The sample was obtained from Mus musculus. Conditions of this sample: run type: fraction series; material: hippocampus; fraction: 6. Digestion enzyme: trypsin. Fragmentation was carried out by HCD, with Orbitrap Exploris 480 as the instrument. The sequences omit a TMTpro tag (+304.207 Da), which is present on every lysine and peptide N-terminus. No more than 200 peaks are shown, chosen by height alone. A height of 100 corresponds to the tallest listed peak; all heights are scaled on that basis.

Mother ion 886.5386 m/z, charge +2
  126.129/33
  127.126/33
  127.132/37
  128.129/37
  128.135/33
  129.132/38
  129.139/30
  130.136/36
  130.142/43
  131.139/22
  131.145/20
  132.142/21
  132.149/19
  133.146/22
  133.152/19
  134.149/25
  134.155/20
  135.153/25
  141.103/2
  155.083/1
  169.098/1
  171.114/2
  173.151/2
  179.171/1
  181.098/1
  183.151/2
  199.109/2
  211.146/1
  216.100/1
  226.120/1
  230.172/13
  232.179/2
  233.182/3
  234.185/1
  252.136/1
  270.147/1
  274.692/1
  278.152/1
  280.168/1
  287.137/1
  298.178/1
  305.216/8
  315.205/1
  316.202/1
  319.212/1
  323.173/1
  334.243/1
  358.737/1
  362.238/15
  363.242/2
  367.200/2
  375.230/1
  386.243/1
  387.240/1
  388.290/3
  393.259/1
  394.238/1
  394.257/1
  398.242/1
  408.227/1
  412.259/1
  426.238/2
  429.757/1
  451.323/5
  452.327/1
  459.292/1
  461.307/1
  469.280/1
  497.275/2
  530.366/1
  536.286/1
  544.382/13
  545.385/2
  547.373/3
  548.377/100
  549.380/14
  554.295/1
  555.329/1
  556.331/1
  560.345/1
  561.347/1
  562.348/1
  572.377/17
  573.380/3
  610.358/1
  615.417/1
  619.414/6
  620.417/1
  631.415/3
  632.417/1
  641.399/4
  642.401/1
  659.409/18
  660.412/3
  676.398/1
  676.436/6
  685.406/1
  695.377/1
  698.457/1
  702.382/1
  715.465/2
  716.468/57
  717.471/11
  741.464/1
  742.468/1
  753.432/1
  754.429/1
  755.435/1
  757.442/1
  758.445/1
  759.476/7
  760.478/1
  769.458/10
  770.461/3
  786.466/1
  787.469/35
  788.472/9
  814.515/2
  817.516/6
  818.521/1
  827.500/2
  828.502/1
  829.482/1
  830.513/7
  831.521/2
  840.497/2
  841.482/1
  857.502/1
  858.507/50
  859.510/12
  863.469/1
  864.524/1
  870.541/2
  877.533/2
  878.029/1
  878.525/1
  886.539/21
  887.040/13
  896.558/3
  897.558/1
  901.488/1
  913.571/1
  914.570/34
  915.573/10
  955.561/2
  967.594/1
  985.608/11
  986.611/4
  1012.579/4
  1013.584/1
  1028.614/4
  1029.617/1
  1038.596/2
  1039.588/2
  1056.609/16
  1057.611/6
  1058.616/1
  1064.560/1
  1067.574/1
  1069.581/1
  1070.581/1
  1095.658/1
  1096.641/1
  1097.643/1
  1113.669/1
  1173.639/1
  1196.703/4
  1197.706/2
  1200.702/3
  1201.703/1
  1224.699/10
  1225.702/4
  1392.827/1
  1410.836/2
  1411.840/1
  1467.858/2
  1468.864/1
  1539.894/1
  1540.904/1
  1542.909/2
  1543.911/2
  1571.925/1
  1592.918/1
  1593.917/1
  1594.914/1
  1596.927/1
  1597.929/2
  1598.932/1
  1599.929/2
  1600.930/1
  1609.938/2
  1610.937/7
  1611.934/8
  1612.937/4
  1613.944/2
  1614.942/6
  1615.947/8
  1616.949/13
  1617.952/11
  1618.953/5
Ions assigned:
451.323: y1
548.377: y2
619.414: y3
716.468: y4
817.516: y5
914.570: y6
985.608: y7
1113.669: y8
1200.702: y9
1410.836: y11
362.238: b1
459.292: b2
572.377: b3
659.409: b4
787.469: b5
858.507: b6
955.561: b7
1056.609: b8
1224.699: b10
530.366: y2-H2O
698.457: y4-H2O
896.558: y6-H2O
967.594: y7-H2O
1095.658: y8-H2O
1096.641: y8-NH3
1392.827: y11-H2O
641.399: b4-H2O
769.458: b5-H2O
840.497: b6-H2O
841.482: b6-NH3
1038.596: b8-H2O
1039.588: b8-NH3
334.243: a1
544.382: a3
631.415: a4
759.476: a5
830.513: a6
1028.614: a8
1196.703: a10
877.533: parent-H2O++
886.539: parent++
141.103: internal-AP-CO
169.098: internal-AP
171.114: internal-PT-CO
181.098: internal-PT-H2O
183.151: internal-PL-CO
199.109: internal-PT
211.146: internal-PL
216.100: internal-SQ
252.136: internal-APT-H2O
270.147: internal-APT
280.168: internal-PLS-H2O
287.137: internal-SQA
298.178: internal-PLS
367.200: internal-APTP
426.238: internal-PLSQ
497.275: internal-PLSQA
305.216: tag ion
126.129: tag reporter
127.126: tag reporter
127.132: tag reporter
128.129: tag reporter
128.135: tag reporter
129.132: tag reporter
129.139: tag reporter
130.136: tag reporter
130.142: tag reporter
131.139: tag reporter
131.145: tag reporter
132.142: tag reporter
132.149: tag reporter
133.146: tag reporter
133.152: tag reporter
134.149: tag reporter
134.155: tag reporter
135.153: tag reporter
363.242: b1 M+1
452.327: y1 M+1
545.385: a3 M+1
549.380: y2 M+1
573.380: b3 M+1
620.417: y3 M+1
632.417: a4 M+1
642.401: b4-H2O M+1
660.412: b4 M+1
717.471: y4 M+1
760.478: a5 M+1
770.461: b5-H2O M+1
788.472: b5 M+1
818.521: y5 M+1
831.521: a6 M+1
859.510: b6 M+1
878.029: parent-H2O++ M+1
878.525: parent-H2O++ M+2
887.040: parent++ M+1
897.558: y6-H2O M+1
915.573: y6 M+1
986.611: y7 M+1
1029.617: a8 M+1
1057.611: b8 M+1
1058.616: b8 M+2
1097.643: y8-NH3 M+1
1197.706: a10 M+1
1201.703: y9 M+1
1225.702: b10 M+1
1411.840: y11 M+1
Candidate sequences:
1. GPLSQAPTPAPK - firm, 99%
Chemical formula: C68[13C]14H136N16[15N]4O22 | Matched intensity: 87% | Backbone bonds with an ion: 11 of 11 | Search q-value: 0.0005 | Species: Mus musculus | Neutral mass: 1771.063 Da